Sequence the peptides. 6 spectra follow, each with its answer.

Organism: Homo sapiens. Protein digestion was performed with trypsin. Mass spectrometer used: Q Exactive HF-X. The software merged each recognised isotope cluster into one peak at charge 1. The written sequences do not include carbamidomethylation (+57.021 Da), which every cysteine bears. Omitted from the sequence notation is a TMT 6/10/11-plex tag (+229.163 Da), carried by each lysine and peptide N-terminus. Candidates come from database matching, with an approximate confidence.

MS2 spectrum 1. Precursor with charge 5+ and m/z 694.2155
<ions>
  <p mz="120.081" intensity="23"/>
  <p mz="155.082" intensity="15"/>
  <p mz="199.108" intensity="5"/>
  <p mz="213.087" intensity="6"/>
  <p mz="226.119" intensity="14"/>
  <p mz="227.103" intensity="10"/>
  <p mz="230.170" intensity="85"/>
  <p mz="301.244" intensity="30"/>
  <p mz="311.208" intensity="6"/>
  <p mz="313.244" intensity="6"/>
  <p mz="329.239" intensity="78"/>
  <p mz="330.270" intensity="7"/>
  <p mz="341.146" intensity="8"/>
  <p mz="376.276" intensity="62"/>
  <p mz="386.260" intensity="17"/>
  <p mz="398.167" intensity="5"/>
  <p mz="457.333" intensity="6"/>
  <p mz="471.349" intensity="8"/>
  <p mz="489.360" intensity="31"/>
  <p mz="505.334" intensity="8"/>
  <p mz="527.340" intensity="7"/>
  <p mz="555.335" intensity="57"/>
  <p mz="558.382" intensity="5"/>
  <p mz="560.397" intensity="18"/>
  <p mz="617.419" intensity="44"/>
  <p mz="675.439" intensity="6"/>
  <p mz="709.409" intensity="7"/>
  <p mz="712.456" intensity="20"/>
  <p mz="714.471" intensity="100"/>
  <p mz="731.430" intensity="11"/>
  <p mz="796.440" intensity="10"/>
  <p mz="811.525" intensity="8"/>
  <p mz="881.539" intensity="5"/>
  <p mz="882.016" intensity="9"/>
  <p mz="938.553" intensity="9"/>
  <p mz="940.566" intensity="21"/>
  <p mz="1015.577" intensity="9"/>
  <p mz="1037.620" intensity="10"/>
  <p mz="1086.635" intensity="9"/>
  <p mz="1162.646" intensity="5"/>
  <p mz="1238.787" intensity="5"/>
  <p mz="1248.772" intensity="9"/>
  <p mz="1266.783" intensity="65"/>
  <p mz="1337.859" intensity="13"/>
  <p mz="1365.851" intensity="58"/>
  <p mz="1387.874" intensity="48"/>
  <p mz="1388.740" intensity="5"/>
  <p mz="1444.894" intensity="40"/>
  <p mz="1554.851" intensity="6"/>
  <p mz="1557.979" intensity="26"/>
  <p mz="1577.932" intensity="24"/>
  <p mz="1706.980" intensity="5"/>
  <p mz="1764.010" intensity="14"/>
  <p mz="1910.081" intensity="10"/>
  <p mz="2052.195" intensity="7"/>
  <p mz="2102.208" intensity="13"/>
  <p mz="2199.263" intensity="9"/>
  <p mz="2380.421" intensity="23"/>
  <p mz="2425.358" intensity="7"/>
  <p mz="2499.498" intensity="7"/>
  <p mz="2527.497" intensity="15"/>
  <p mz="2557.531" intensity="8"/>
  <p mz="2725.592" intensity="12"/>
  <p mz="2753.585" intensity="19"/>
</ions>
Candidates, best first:
* VPEPGSIKVPDQGFIKFPEPGAIK, probability 99%
Mods: only the fixed ones
Bond coverage: 18 of 23
From protein: Small proline-rich protein 3 (SPRR3, Q9UBC9)
Taxon: Homo sapiens
Order not shown by the fragments: P2-E3, P4-G5, I7-K8, P10-D11, P18-E19
Ions assigned: F immonium at 120.081 | internal-PG at 155.082 | internal-PE-CO at 199.108 | internal-PD at 213.087 | internal-PGA at 226.119 | internal-PE at 227.103 | tag ion at 230.170 | a(1) at 301.244 | b(1) at 329.239 | internal-PDQ at 341.146 | y(1) at 376.276 | internal-PDQG at 398.167 | internal-KV at 457.333 | y(2)-H2O at 471.349 | y(2) at 489.360 | internal-KF at 505.334 | a(3) at 527.340 | b(3) at 555.335 | internal-SIK at 558.382 | y(3) at 560.397 | y(4) at 617.419 | internal-GFIK at 675.439 | b(5) at 709.409 | internal-PGSIK at 712.456 | y(5) at 714.471 | internal-KFPE at 731.430 | b(6) at 796.440 | internal-PGSIKV at 811.525 | y(12)++ at 881.539 | b(13)++ at 882.016 | y(7) at 940.566 | a(8) at 1238.787 | b(8)-H2O at 1248.772 | b(8) at 1266.783 | a(9) at 1337.859 | b(9) at 1365.851 | y(9) at 1444.894 | y(10) at 1557.979 | b(11) at 1577.932 | b(14) at 1910.081 | y(15) at 2102.208 | b(16) at 2380.421 | a(17) at 2499.498 | b(17) at 2527.497 | a(19) at 2725.592 | b(19) at 2753.585

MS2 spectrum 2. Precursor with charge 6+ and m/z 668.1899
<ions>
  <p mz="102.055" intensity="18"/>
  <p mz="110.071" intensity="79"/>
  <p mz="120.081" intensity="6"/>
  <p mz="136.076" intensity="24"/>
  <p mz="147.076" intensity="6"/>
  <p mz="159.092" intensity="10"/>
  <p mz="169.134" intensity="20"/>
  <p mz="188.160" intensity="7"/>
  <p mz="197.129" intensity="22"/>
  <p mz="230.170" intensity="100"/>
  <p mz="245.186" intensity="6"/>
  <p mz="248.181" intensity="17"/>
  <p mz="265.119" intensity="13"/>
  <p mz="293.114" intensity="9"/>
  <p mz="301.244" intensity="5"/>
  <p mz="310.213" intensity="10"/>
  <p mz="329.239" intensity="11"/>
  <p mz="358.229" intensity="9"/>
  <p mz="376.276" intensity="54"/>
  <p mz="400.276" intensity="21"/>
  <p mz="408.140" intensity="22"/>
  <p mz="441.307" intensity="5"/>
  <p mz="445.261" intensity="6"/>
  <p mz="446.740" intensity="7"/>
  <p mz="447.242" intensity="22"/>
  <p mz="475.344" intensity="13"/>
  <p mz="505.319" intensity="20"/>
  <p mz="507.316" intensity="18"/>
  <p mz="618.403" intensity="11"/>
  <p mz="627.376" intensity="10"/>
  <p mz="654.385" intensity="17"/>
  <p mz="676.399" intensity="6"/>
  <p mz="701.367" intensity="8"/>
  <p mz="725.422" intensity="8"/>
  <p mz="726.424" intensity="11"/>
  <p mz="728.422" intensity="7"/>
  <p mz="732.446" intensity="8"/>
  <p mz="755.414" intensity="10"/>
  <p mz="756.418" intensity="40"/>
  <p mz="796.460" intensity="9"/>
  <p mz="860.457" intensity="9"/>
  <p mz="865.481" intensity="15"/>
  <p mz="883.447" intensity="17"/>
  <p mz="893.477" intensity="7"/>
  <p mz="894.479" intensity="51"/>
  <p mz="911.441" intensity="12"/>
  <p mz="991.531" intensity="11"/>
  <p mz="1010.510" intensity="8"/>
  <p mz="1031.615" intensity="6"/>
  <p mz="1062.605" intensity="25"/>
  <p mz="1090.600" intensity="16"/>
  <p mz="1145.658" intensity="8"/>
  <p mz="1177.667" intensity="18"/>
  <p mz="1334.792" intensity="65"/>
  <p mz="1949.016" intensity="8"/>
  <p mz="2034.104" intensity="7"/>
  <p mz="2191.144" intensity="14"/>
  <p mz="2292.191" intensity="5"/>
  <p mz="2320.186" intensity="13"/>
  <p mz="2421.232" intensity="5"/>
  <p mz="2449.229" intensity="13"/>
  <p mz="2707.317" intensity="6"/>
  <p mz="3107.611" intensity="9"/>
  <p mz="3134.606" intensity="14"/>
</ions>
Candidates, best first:
* QVEDEKNSFREQLEEEEEAKHNLEK, probability 90%
Mods: only the fixed ones
Bond coverage: 11 of 24
From protein: Myosin-9 (MYH9, P35579)
Taxon: Homo sapiens
Order not shown by the fragments: V2-D4, E5-Q12, L13-E14, A19-H21
Ions assigned: E immonium at 102.055 | H immonium at 110.071 | F immonium at 120.081 | tag ion at 230.170 | b(1) at 358.229 | y(1) at 376.276 | y(2) at 505.319 | y(3) at 618.403 | b(4) at 701.367 | y(4) at 732.446 | b(12) at 1949.016 | b(14) at 2191.144 | a(15) at 2292.191 | b(15) at 2320.186 | a(16) at 2421.232 | b(16) at 2449.229 | b(18) at 2707.317

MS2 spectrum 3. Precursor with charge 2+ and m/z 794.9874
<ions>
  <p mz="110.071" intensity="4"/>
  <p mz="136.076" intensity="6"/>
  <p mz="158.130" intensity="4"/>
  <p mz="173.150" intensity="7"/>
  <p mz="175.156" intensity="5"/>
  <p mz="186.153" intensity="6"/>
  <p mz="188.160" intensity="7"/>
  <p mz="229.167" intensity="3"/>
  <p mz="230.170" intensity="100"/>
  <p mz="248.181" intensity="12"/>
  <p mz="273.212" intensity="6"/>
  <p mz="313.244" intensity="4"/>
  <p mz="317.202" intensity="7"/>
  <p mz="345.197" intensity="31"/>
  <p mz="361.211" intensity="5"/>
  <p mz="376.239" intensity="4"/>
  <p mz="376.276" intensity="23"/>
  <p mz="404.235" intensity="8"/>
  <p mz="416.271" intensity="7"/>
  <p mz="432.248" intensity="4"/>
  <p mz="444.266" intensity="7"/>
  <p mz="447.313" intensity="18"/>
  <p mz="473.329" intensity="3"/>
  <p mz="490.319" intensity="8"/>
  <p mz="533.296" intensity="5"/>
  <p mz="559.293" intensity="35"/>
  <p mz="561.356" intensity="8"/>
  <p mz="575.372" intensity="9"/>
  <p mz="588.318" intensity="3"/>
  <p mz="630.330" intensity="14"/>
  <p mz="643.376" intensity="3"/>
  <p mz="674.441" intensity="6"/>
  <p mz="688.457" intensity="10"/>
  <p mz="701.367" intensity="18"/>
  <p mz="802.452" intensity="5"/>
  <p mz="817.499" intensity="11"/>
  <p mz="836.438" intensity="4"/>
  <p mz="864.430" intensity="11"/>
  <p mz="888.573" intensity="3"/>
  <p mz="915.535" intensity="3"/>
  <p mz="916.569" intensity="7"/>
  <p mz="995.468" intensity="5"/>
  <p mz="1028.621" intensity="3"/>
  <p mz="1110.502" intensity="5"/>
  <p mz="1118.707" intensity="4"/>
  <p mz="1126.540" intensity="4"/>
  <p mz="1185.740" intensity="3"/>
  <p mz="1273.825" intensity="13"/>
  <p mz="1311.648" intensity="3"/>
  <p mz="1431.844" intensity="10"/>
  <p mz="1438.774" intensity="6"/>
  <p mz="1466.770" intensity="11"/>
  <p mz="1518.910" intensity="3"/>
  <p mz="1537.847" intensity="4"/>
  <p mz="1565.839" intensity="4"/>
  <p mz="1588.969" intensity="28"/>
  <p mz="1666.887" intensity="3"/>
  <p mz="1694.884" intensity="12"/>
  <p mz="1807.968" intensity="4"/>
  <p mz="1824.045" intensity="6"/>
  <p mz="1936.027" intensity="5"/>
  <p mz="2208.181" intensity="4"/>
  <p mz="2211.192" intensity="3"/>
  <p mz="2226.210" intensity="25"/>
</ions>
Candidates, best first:
* SSPSLTILAGGK, probability 90%
Mods: only the fixed ones
Bond coverage: 9 of 11
From protein: Delta-1-pyrroline-5-carboxylate dehydrogenase, mitochondrial (ALDH4A1, P30038)
Taxon: Homo sapiens
Order not shown by the fragments: P3-S4
Ions assigned: tag ion at 230.170 | b(1) at 317.202 | a(2) at 376.239 | y(1) at 376.276 | b(2) at 404.235 | y(2)-NH3 at 416.271 | y(3) at 490.319 | y(4) at 561.356 | b(4) at 588.318 | y(5) at 674.441 | b(6) at 802.452 | y(7) at 888.573 | b(7) at 915.535 | b(8) at 1028.621 | y(10) at 1185.740 | parent at 1588.969

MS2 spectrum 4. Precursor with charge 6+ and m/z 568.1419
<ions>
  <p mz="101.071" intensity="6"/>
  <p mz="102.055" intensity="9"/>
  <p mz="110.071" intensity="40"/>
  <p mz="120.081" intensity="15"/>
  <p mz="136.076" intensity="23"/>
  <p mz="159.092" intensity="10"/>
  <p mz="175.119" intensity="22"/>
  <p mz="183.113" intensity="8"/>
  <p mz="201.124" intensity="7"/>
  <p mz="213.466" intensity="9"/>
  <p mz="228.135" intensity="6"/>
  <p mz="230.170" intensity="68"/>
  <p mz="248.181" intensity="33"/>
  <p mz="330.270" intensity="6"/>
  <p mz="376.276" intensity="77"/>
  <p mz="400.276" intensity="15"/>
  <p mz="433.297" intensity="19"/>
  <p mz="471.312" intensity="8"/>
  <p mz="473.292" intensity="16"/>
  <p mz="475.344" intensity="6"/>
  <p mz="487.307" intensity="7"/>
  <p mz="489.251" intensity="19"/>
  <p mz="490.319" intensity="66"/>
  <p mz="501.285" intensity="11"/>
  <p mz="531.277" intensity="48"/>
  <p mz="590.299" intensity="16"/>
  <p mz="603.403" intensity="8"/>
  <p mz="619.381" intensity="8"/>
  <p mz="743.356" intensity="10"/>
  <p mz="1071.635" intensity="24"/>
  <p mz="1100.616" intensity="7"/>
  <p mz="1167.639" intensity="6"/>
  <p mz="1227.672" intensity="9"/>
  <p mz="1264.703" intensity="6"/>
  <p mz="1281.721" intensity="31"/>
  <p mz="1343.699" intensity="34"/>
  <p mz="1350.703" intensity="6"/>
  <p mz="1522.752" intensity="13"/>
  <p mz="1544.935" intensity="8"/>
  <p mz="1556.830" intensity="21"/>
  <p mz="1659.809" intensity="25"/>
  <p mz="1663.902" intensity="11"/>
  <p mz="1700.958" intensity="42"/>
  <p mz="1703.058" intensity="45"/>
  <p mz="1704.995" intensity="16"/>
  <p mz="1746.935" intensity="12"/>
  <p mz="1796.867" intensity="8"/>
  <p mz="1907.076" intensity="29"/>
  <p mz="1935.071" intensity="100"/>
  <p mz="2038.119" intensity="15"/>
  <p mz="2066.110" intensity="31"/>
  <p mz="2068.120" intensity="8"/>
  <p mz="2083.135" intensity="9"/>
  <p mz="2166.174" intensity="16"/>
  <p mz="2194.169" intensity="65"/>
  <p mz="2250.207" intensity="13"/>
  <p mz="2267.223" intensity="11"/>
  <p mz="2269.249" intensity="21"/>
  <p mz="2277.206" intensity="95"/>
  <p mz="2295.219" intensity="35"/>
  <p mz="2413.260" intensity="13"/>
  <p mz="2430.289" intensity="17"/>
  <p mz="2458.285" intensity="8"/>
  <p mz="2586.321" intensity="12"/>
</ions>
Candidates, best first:
* WDPDKAGDKPHMQTYEVDLNK, probability 99%
Mods: only the fixed ones
Bond coverage: 13 of 20
From protein: Succinate dehydrogenase [ubiquinone] iron-sulfur subunit, mitochondrial (SDHB, P21912)
Taxon: Homo sapiens
Order not shown by the fragments: W1-D2, P3-D4, A6-D8, P10-H11, E16-D18
Ions assigned: Q immonium at 101.071 | E immonium at 102.055 | H immonium at 110.071 | Y immonium at 136.076 | W immonium at 159.092 | internal-LN at 228.135 | tag ion at 230.170 | y(1) at 376.276 | y(2)-NH3 at 473.292 | y(2) at 490.319 | b(2) at 531.277 | y(3) at 603.403 | b(4) at 743.356 | b(5) at 1100.616 | b(8) at 1343.699 | b(9) at 1700.958 | a(11) at 1907.076 | b(11) at 1935.071 | a(12) at 2038.119 | b(12) at 2066.110 | a(13) at 2166.174 | b(13) at 2194.169 | a(14) at 2267.223 | b(14)-H2O at 2277.206 | b(14) at 2295.219 | a(15) at 2430.289 | b(15) at 2458.285

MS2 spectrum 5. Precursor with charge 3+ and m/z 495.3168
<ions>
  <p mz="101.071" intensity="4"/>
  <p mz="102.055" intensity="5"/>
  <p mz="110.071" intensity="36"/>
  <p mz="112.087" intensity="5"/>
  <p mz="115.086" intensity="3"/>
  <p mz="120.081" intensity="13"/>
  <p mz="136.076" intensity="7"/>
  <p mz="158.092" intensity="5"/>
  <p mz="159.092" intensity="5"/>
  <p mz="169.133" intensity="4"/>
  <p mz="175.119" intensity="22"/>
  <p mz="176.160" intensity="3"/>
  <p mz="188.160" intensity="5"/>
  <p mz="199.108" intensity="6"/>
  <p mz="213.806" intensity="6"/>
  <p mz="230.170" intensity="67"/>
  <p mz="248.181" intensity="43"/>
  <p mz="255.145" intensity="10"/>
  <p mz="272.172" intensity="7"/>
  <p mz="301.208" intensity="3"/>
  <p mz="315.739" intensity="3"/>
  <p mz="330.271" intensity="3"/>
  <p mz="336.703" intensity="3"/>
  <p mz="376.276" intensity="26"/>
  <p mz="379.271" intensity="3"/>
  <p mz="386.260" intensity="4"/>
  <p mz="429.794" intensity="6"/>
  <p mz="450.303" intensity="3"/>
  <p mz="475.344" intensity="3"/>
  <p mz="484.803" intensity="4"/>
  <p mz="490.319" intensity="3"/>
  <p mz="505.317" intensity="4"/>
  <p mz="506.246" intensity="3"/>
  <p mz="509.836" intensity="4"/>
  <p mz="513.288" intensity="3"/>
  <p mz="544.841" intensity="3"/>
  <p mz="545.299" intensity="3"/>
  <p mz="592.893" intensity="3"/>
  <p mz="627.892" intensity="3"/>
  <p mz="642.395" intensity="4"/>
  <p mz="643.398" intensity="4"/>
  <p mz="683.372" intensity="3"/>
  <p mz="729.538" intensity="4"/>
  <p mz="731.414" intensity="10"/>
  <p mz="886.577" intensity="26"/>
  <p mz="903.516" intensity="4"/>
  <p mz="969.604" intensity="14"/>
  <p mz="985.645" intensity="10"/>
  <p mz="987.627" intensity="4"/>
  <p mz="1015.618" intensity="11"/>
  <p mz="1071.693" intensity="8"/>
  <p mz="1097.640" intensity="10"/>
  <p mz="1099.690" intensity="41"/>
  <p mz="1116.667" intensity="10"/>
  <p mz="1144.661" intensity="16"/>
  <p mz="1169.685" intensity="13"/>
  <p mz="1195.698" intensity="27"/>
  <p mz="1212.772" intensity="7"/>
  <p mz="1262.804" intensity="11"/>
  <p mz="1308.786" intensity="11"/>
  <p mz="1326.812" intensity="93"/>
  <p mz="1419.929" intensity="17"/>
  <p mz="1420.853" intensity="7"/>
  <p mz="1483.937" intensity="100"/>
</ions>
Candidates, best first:
* AKVEVNIPR, probability 99%
Mods: only the fixed ones
Bond coverage: 7 of 8
From protein: Protein pelota homolog (PELO, Q9BRX2)
Taxon: Homo sapiens
Order not shown by the fragments: K2-V3
Ions assigned: E immonium at 102.055 | R-NH3 immonium at 112.087 | y(1)-NH3 at 158.092 | y(1) at 175.119 | tag ion at 230.170 | y(2)-NH3 at 255.145 | y(2) at 272.172 | b(1) at 301.208 | b(3)++ at 379.271 | a(3) at 729.538 | b(4) at 886.577 | b(5) at 985.645 | a(6) at 1071.693 | b(6) at 1099.690 | b(7) at 1212.772 | parent at 1483.937

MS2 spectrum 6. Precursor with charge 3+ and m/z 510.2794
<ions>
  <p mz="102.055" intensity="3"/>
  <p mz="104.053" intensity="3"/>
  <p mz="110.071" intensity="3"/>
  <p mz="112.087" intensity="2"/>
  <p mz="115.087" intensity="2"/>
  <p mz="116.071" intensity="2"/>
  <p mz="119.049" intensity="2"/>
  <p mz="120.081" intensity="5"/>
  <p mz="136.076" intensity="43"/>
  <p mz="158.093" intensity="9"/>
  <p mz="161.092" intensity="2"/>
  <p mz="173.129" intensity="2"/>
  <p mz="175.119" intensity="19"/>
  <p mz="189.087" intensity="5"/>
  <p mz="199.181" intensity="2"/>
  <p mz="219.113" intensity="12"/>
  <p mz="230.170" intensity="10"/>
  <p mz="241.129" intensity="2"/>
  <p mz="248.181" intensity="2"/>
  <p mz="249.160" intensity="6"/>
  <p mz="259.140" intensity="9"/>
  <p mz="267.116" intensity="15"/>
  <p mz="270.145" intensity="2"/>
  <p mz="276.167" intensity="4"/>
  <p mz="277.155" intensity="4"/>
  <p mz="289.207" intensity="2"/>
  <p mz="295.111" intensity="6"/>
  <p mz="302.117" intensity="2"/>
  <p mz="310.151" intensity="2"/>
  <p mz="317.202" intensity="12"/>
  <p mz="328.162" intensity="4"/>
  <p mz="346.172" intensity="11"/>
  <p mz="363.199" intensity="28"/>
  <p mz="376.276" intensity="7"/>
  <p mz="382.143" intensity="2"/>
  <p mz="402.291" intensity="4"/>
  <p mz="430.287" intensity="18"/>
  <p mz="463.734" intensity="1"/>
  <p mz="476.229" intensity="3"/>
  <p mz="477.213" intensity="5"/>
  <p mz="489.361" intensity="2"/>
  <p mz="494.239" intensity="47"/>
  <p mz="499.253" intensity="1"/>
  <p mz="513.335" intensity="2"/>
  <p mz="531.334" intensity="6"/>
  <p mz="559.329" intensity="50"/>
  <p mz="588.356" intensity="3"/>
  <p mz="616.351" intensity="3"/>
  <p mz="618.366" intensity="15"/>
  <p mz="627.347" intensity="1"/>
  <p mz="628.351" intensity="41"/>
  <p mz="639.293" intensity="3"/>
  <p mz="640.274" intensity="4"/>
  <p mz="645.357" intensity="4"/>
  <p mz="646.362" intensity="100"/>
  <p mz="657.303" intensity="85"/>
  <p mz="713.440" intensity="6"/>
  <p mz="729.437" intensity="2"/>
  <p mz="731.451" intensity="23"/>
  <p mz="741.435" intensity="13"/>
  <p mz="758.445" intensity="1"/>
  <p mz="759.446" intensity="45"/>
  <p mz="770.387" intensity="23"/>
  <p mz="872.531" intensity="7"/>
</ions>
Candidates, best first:
* SLESLIYMSTR, probability 99%
Mods: only the fixed ones
Bond coverage: 10 of 10
From protein: Sciellin (SCEL, O95171)
Taxon: Homo sapiens
Order not shown by the fragments: none
Ions assigned: E immonium at 102.055 | M immonium at 104.053 | R-NH3 immonium at 112.087 | Y immonium at 136.076 | y(1)-NH3 at 158.093 | internal-ST-CO at 161.092 | y(1) at 175.119 | internal-ST at 189.087 | tag ion at 230.170 | internal-IY-CO at 249.160 | y(2)-NH3 at 259.140 | internal-YM-CO at 267.116 | y(2) at 276.167 | internal-IY at 277.155 | a(1) at 289.207 | internal-YM at 295.111 | b(1) at 317.202 | y(3)-NH3 at 346.172 | y(3) at 363.199 | internal-YMS at 382.143 | a(2) at 402.291 | b(2) at 430.287 | y(4)-H2O at 476.229 | y(4)-NH3 at 477.213 | y(4) at 494.239 | a(3) at 531.334 | b(3) at 559.329 | a(4) at 618.366 | b(4)-H2O at 628.351 | y(5)-H2O at 639.293 | y(5)-NH3 at 640.274 | b(4) at 646.362 | y(5) at 657.303 | a(5) at 731.451 | b(5)-H2O at 741.435 | b(5) at 759.446 | y(6) at 770.387 | b(6) at 872.531